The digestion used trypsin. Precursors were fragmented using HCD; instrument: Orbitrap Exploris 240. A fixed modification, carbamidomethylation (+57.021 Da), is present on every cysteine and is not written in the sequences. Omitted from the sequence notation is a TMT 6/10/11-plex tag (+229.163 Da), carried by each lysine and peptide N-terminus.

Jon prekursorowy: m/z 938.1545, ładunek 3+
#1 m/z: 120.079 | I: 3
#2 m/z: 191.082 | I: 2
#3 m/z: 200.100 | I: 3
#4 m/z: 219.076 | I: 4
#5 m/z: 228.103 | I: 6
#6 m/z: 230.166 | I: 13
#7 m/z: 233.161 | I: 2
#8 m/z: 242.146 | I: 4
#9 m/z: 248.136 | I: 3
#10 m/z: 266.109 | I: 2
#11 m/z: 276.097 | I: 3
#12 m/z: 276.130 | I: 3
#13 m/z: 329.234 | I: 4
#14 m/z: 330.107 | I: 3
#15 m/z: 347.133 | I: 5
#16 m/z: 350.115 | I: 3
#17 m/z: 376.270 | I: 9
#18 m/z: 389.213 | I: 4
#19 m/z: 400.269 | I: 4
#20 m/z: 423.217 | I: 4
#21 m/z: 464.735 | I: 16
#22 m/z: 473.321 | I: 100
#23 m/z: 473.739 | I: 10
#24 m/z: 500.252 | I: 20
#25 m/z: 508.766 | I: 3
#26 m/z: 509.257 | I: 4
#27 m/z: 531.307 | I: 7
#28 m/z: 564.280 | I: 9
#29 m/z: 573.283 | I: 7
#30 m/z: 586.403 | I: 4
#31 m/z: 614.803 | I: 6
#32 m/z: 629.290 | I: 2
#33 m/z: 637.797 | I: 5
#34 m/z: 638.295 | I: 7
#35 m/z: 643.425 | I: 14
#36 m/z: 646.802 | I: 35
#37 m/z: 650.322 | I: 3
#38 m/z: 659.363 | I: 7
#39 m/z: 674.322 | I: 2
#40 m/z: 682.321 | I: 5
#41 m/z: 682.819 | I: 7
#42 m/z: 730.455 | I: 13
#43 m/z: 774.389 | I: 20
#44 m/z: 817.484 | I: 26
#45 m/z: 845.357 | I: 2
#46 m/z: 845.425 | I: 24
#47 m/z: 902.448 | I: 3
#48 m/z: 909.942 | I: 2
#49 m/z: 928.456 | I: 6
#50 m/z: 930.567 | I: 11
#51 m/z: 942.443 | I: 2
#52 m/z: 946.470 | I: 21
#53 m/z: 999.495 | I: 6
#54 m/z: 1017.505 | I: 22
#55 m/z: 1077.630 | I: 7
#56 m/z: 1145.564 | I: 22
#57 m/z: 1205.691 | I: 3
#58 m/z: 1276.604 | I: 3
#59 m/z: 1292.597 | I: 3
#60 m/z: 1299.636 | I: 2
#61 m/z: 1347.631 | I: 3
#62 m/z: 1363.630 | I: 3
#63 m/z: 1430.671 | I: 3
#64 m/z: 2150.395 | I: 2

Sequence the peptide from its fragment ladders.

Precursor record: m/z 938.1545 | charge 3+ | neutral mass 2811.442 Da.

y-ion ladder, read starting at the C-terminus, from H2O plus a proton (19.018):
y1 376.270: +357.252 = K(+229.16)
y2 473.321: +97.051 = P
y3 586.403: +113.082 = L/I
y4 643.425: +57.022 = G
y5 730.455: +87.030 = S
y6 817.484: +87.029 = S
y7 930.567: +113.083 = L/I
y8 1077.630: +147.063 = F
y9 1205.691: +128.061 = Q
End of the y ladder to MH+: 1606.76 = an unassigned stretch

For the b series, read from the N-terminus and start from a proton (1.007):
b1 329.234: +328.227 = V with the terminal +229.16
b2 400.269: +71.035 = A
b3 531.307: +131.038 = M
b4 659.363: +128.056 = Q
b5 774.389: +115.026 = D
b6 845.425: +71.036 = A
b7 946.470: +101.045 = T
b8 1017.505: +71.035 = A
b9 1145.564: +128.059 = Q
b10 1292.597: +147.033 = M(+15.99)
b11 1363.630: +71.033 = A

Across the two ladders, b 1363.630 to the complement of y 1205.691: 244.14 = possibly F + P, or L/I + M (order not shown)

So far the sequence reads VAMQDATAQM[Oxidation]A<gap 244.14>QFLSSGLPK, with masses in place of the unread parts. Leu and Ile weigh the same, so both are written L.

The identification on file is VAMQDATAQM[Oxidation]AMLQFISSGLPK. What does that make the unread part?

244.14 Da is ML, whose residues add up to 244.125.
Its calculated mass is 2811.474 Da, and the precursor gives 2811.442.

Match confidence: 0.90
Not ruled out: VAMQDATAQMAM[Oxidation]LQFISSGLPK, probability 0.10
Marked peaks, assuming the first: 376.270 = y1; 473.321 = y2; 586.403 = y3; 643.425 = y4; 730.455 = y5; 817.484 = y6; 930.567 = y7; 1077.630 = y8; 1205.691 = y9; 329.234 = b1; 400.269 = b2; 531.307 = b3; 659.363 = b4; 774.389 = b5; 845.425 = b6; 946.470 = b7; 1017.505 = b8; 1145.564 = b9; 1292.597 = b10; 1363.630 = b11; 928.456 = b7-H2O; 999.495 = b8-H2O; 1299.636 = b11-CH4SO; 1430.671 = b12-CH4SO; 191.082 = int M[Oxidation]A-CO; 200.100 = int AQ; 219.076 = int M[Oxidation]A; 242.146 = int LQ; 248.136 = int QF-CO; 276.097 = int QM[Oxidation]; 276.130 = int QF; 347.133 = int AQM[Oxidation]; 350.115 = int M[Oxidation]AM; 389.213 = int LQF; 120.079 = F immonium; 230.166 = intact tag